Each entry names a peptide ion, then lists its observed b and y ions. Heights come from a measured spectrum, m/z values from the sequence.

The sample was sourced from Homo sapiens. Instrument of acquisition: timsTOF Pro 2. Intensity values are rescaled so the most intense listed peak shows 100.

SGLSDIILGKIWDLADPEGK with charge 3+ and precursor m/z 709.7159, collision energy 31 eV
[
204.134|48% [y2]
345.177|26% [b4]
430.230|33% [y4]
460.204|28% [b5]
492.790|39% [b10++]
515.746|50% [y9++]
545.257|23% [y5]
573.288|45% [b6]
616.294|41% [y6]
642.372|53% [b12++]
664.846|50% [y12++]
699.885|52% [b13++]
721.388|43% [y13++]
729.378|26% [y7]
777.930|61% [y14++]
799.456|46% [b8]
834.472|34% [y15++]
844.405|69% [y8]
891.985|100% [y16++]
935.501|56% [y17++]
984.572|24% [b10]
1030.484|19% [y9]
1097.656|42% [b11]
1143.568|36% [y10]
1441.769|20% [y13]
]

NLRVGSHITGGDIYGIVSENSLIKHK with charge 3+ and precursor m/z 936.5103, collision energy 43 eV
[
284.172|42% [y2]
412.267|28% [y3]
420.259|64% [y7++]
489.778|43% [b9++]
525.351|24% [y4]
577.830|36% [y10++]
604.313|39% [b12++]
627.357|17% [b6]
634.372|50% [y11++]
662.883|18% [y12++]
742.386|59% [b14++]
744.414|36% [y13++]
764.416|33% [b7]
770.897|100% [b15++]
800.956|37% [y14++]
827.439|30% [b16++]
839.510|18% [y7]
876.973|38% [b17++]
877.500|36% [b8]
920.489|34% [b18++]
968.552|44% [y8]
1035.569|61% [b10]
1042.032|50% [b20++]
1055.584|36% [y9]
1085.548|9% [b21++]
1092.591|24% [b11]
1154.653|29% [y10]
1198.632|41% [b23++]
1324.758|19% [y12]
1331.209|43% [b25++]
1487.822|30% [y13]
]

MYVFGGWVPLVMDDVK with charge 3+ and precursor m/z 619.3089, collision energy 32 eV
[
246.181|81% [y2]
295.111|98% [b2]
458.744|6% [y8++]
601.318|57% [y10++]
607.276|66% [y5]
706.344|66% [y6]
841.370|70% [b7]
916.481|100% [y8]
]

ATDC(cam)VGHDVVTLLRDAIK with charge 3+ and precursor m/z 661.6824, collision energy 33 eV
[
331.234|36% [y3]
448.150|43% [b4]
465.293|35% [y8++]
514.827|47% [y9++]
547.218|43% [b5]
578.259|41% [b11++]
602.362|38% [y5]
604.240|39% [b6]
690.404|88% [y12++]
715.446|32% [y6]
718.915|100% [y13++]
741.298|43% [b7]
768.449|58% [y14++]
826.907|60% [b15++]
828.530|38% [y7]
848.464|48% [y15++]
856.325|32% [b8]
862.425|32% [b16++]
905.978|46% [y16++]
918.967|55% [b17++]
929.578|17% [y8]
955.394|32% [b9]
956.501|64% [y17++]
1028.646|58% [y9]
1054.462|32% [b10]
1127.715|23% [y10]
1242.742|20% [y11]
]

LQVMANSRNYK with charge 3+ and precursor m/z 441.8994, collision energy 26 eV
[
242.150|46% [b2]
310.176|43% [y2]
426.720|60% [y7++]
472.259|38% [b4]
492.240|100% [y8++]
541.774|93% [y9++]
580.320|39% [y4]
605.803|52% [y10++]
667.352|20% [y5]
781.395|40% [y6]
852.432|16% [y7]
983.473|53% [y8]
]

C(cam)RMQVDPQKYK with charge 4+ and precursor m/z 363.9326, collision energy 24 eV
[
310.176|54% [y2]
317.139|100% [b2]
332.195|40% [y5++]
395.670|51% [b6++]
438.271|77% [y3]
448.180|26% [b3]
566.330|33% [y4]
576.238|62% [b4]
663.382|35% [y5]
675.307|25% [b5]
778.409|30% [y6]
790.333|42% [b6]
877.478|58% [y7]
]

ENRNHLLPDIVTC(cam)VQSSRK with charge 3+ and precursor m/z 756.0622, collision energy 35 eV
[
382.694|57% [b6++]
390.246|43% [y3]
439.236|75% [b7++]
477.278|37% [y4]
483.245|63% [y8++]
514.237|58% [b4]
532.779|84% [y9++]
545.275|81% [b9++]
589.322|56% [y10++]
601.817|78% [b10++]
605.337|39% [y5]
651.296|39% [b5]
651.352|78% [b11++]
695.361|71% [y12++]
701.875|49% [b12++]
704.405|92% [y6]
751.903|58% [y13++]
764.380|38% [b6]
781.891|77% [b13++]
831.425|69% [b14++]
864.436|48% [y7]
877.464|100% [b7]
895.454|69% [b15++]
933.996|80% [y16++]
938.970|47% [b16++]
965.483|57% [y8]
1060.537|44% [b18++]
1064.552|78% [y9]
1089.544|12% [b9]
1177.636|42% [y10]
1301.696|28% [b11]
1389.715|21% [y12]
1615.884|20% [y14]
]

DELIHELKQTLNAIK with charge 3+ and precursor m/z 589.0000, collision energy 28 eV
[
245.077|45% [b2]
260.197|52% [y2]
331.234|29% [y3]
358.161|56% [b3]
445.277|56% [y4]
458.285|68% [y8++]
471.245|56% [b4]
514.827|51% [y9++]
553.796|47% [b9++]
558.361|69% [y5]
579.348|45% [y10++]
604.320|48% [b10++]
608.304|32% [b5]
647.878|29% [y11++]
659.409|30% [y6]
704.420|100% [y12++]
737.346|41% [b6]
753.402|43% [b13++]
760.962|99% [y13++]
787.467|39% [y7]
809.944|24% [b14++]
850.430|58% [b7]
915.562|29% [y8]
978.525|23% [b8]
1028.646|13% [y9]
]

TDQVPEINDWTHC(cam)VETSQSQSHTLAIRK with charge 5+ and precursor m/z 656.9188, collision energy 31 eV
[
345.140|62% [b3]
444.209|100% [b4]
570.828|92% [y10++]
600.419|50% [y5]
634.857|52% [y11++]
670.304|54% [b6]
678.373|61% [y12++]
728.897|45% [y13++]
783.388|19% [b7]
922.968|47% [y16++]
1140.648|37% [y10]
1268.707|34% [y11]
]

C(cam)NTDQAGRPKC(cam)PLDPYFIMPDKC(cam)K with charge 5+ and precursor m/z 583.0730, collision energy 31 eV
[
275.081|67% [b2]
307.143|95% [y2]
324.163|95% [y5++]
376.129|69% [b3]
435.238|62% [y3]
550.265|52% [y4]
601.291|62% [y9++]
619.214|62% [b5]
644.780|93% [b11++]
647.318|100% [y5]
649.817|49% [y10++]
690.251|56% [b6]
707.331|70% [y11++]
749.848|54% [b13++]
778.359|96% [y6]
807.362|50% [b14++]
855.888|65% [b15++]
891.443|13% [y7]
892.414|62% [y14++]
903.374|86% [b8]
937.420|96% [b16++]
1010.954|91% [b17++]
1038.511|43% [y8]
1067.496|60% [b18++]
1201.574|84% [y9]
1613.716|6% [b14]
]

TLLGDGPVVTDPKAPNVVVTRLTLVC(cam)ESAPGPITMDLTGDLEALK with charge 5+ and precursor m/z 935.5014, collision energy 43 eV
[
215.139|18% [b2]
328.223|25% [b3]
331.234|20% [y3]
385.245|13% [b4]
423.732|22% [y8++]
460.277|17% [y4]
500.271|34% [b5]
557.293|30% [b6]
573.361|20% [y5]
603.308|27% [y11++]
647.356|5% [b13++]
653.832|29% [y12++]
654.346|19% [b7]
682.875|15% [b14++]
688.388|16% [y6]
745.409|73% [y7]
753.414|22% [b8]
758.900|27% [y14++]
787.411|18% [y15++]
788.422|15% [b16++]
835.937|100% [y16++]
837.957|18% [b17++]
846.457|64% [y8]
852.483|23% [b9]
871.456|20% [y17++]
887.491|18% [b18++]
937.025|18% [b19++]
953.530|14% [b10]
959.541|24% [y9]
979.493|13% [y19++]
987.549|16% [b20++]
1059.508|13% [y20++]
1065.599|36% [b21++]
1068.557|29% [b11]
1074.568|70% [y10]
1122.141|28% [b22++]
1165.585|3% [y22++]
1165.610|4% [b12]
1172.665|11% [b23++]
1205.608|30% [y11]
1216.108|8% [y23++]
1229.207|18% [b24++]
1278.742|11% [b25++]
1306.656|17% [y12]
1358.757|16% [b26++]
1364.742|10% [b14]
1419.740|3% [y13]
1423.278|13% [b27++]
1466.794|20% [b28++]
1502.313|15% [b29++]
1516.793|9% [y14]
1550.839|17% [b30++]
1573.814|8% [y15]
1575.838|11% [b16]
1579.350|20% [b31++]
1670.867|8% [y16]
1674.906|7% [b17]
]